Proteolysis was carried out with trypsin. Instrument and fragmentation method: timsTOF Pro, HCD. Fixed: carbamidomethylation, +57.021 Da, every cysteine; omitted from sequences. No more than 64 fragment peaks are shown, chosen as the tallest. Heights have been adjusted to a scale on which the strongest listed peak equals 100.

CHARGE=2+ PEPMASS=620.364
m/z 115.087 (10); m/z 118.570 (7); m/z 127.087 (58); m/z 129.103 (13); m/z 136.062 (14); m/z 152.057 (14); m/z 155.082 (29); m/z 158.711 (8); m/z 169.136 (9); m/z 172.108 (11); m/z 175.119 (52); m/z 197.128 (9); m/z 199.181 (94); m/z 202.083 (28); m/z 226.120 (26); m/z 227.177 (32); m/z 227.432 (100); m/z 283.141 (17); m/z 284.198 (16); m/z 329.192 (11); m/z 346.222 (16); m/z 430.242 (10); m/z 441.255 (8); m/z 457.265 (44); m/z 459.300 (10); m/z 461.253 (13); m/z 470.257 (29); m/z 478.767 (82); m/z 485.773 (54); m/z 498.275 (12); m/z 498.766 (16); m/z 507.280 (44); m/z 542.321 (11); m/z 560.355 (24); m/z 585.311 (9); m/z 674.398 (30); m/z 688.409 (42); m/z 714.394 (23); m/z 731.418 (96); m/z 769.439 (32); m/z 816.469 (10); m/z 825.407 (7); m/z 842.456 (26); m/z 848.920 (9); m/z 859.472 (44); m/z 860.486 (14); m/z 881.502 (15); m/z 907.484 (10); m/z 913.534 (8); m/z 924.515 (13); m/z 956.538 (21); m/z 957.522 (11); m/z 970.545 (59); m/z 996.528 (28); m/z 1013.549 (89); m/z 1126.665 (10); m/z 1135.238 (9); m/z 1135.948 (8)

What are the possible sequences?
ILGPQGNTIK(+43.01)R, probability 0.90

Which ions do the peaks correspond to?
175.12: y_1
346.22: y_2
459.30: y_3
560.36: y_4
674.40: y_5
731.42: y_6
859.47: y_7
430.24: y_7²⁺
956.54: y_8
478.77: y_8²⁺
1013.55: y_9
507.28: y_9²⁺
227.18: b_2
284.20: b_3
329.19: y_2-NH3
714.39: y_6-NH3
842.46: y_7-NH3
470.26: y_8-NH3²⁺
996.53: y_9-NH3
498.28: y_9-H2O²⁺
498.77: y_9-NH3²⁺
199.18: a_2
127.09: internal GP-CO
155.08: internal GP
226.12: internal PQ
283.14: internal GPQ